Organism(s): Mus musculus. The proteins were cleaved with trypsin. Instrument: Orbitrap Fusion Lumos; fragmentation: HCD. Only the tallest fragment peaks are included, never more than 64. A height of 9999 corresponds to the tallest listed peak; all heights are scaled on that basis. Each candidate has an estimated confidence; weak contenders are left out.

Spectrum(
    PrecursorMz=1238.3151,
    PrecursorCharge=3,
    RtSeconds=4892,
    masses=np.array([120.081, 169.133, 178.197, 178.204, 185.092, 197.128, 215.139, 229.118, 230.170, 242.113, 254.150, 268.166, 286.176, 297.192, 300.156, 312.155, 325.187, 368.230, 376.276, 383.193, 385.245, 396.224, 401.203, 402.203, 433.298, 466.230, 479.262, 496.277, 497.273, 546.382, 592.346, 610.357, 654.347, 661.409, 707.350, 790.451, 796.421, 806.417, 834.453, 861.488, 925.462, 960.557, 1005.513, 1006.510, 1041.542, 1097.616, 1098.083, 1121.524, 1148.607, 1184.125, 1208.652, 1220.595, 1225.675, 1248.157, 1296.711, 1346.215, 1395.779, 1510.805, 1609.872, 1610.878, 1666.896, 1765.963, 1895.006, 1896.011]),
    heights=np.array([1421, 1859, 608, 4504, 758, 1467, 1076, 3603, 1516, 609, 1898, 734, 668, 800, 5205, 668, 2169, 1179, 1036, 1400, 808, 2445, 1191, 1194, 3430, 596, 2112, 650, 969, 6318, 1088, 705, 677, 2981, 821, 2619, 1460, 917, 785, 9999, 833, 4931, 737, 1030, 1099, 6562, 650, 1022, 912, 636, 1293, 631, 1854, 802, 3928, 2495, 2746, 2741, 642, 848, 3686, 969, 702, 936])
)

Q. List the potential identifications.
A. LDALTTGFGFPVGAATLADEVGVDVAQHVAEDLGK[+229.1629] (very likely)

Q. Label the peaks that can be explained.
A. y(6) at 861.488, y(8) at 1097.616, y(3) at 546.382, b(3) at 300.156, y(7) at 960.557, y(10) at 1296.711, y(14) at 1666.896, b(2) at 229.118, y(2) at 433.298, y(4) at 661.409, y(11) at 1395.779, y(12) at 1510.805, y(5) at 790.451, int PVGAA at 396.224, int PVGA at 325.187, int PVG at 254.150, int PV-CO at 169.133, y(9) at 1225.675, tag ion at 230.170, int PV at 197.128, imm. F at 120.081, y(9)-NH3 at 1208.652, int DALT at 401.203, int LT at 215.139, y(1) at 376.276, int PVGAAT at 497.273, y(15) at 1765.963, y(16) 13C at 1896.011, y(13) 13C at 1610.878, y(17)++ at 1005.513, int ALT-H2O at 268.166, y(16) at 1895.006, b(7)-H2O at 654.347, int ALT at 286.176, b(5)-H2O at 496.277, y(13) at 1609.872

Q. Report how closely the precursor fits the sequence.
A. The m/z calculates to 1238.3139, so the error is +1.0 ppm.